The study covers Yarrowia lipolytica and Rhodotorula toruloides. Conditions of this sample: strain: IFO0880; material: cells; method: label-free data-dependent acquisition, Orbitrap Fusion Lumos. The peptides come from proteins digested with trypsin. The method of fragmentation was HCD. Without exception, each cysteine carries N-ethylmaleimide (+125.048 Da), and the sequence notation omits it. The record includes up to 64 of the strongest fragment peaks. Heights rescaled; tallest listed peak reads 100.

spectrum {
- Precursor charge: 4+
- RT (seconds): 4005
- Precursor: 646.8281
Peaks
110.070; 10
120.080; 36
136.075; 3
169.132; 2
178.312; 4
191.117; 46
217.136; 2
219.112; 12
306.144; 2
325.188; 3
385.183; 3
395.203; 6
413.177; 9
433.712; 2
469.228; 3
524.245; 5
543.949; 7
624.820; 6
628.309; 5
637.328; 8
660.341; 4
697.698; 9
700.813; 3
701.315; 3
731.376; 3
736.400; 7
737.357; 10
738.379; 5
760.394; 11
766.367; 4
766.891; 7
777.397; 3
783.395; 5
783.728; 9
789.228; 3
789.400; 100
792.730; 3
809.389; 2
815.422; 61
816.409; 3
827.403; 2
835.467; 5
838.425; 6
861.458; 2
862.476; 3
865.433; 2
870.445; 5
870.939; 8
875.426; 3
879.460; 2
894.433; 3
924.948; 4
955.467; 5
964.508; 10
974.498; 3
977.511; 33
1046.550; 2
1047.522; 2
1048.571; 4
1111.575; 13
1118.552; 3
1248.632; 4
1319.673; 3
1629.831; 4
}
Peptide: AFSSTHPVQPGGVAHFEVVLEGYR, secure
Chemical formula: C118H174N32O34; Bonds covered: 19 of 23; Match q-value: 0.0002; Neutral mass: 2583.283 Da; Order taken from the database: P7-V8, G12-V13, G22-R24
Ions assigned: 110.07 imm H, 120.08 imm F, 136.08 imm Y, 191.12 a2, 219.11 b2, 306.14 b3, 325.19 internal PVQ, 395.20 y3, 413.18 internal SSTH, 469.23 b9-18^2+, 524.25 y4, 543.95 y15^3+, 624.82 y10^2+, 637.33 y5, 660.34 y11^2+, 697.70 y19^3+, 731.38 y20^3+, 736.40 y6, 737.36 b15^2+, 738.38 y13^2+, 760.39 y21^3+, 766.89 y14^2+, 789.40 y22^3+, 809.39 b8-18, 815.42 y15^2+, 827.40 b8, 835.47 y7, 838.43 y23^3+, 870.45 y16-18^2+, 870.94 y16-17^2+, 875.43 b17^2+, 879.46 y16^2+, 924.95 b18^2+, 955.47 b9, 964.51 y8, 974.50 b19^2+, 977.51 y18^2+, 1111.58 y9, 1248.63 y10, 1319.67 y11, 1629.83 y15